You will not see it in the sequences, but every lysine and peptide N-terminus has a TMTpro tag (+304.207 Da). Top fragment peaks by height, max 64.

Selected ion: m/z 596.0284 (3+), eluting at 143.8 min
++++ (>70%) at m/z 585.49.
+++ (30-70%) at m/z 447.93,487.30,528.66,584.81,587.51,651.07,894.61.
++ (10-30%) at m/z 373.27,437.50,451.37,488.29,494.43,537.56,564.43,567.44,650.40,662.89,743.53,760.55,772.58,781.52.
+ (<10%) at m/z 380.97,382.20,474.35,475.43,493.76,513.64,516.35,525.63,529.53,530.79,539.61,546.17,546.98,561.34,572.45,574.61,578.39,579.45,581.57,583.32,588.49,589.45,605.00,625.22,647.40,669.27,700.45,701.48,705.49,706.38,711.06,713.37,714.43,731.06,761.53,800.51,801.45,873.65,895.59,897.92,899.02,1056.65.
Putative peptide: VNELLLSILNPTR (prob. 90%)
PTMs: only the fixed ones | Chemical formula: C74[13C]7H141N19[15N]2O23 | Monoisotopic mass: 1785.0685 Da | Mass error: -2.9 ppm | Bond coverage: 7 of 12 | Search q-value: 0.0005 | Species: Homo sapiens | Neutral mass: 1785.063 Da
Peak assignments: 373.27 [y3+ +PTR] | 487.30 [y4+ +N] | 713.37 [y6+ +IL] | 800.51 [y7+ +S] | 647.40 [b3+ +VNE] | 760.55 [b4+ +L] | 873.65 [b5+ +L] | 437.50 [b5++] | 493.76 [b6++ +L] | 537.56 [b7++ +S] | 650.40 [b9++ +IL] | 583.32 [y5-NH3+] | 743.53 [b4-NH3+] | 528.66 [b7-H2O++] | 584.81 [b8-H2O++] | 761.53 [b4+ M+1]

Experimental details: The sample comes from Homo sapiens. Sample details: strain: HEK293T; material: cultured cells; extract: AHA-labelled newly synthesized proteins, streptavidin enrichment. The digestion used trypsin. Data were collected with CID fragmentation on Orbitrap Fusion Lumos. Expect fragment mass errors of up to 0.5 m/z.